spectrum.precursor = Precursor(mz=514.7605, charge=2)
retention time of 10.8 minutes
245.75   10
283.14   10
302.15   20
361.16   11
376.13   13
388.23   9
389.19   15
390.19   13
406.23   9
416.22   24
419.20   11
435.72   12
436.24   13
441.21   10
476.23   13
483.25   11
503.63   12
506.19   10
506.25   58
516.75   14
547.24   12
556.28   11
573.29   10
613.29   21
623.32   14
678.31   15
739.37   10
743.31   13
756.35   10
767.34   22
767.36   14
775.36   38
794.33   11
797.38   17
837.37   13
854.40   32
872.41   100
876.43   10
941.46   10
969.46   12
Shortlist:
1) RPPMMPSGR (99%)
PTMs: none | Molecular formula: C42H73N15O11S2 | Mass error: +0.9 ppm | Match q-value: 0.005 | Measured neutral mass: 1027.506 Da | Residues whose order the peaks leave open: P6-S7
Annotated peaks: 302.15: y3-NH3, 390.19: b7-H2O++, 416.22: y4, 506.25: p-NH3++, 613.29: b5, 678.31: y6, 775.36: y7, 797.38: b7, 837.37: b8-NH3, 854.40: b8, 872.41: y8

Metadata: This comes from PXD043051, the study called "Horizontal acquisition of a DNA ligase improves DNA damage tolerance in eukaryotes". Derived from Adineta vaga. Conditions of this sample: material: whole animal soluble protein extract. Enzyme used for proteolysis: trypsin. Note that the instrument was timsTOF Pro.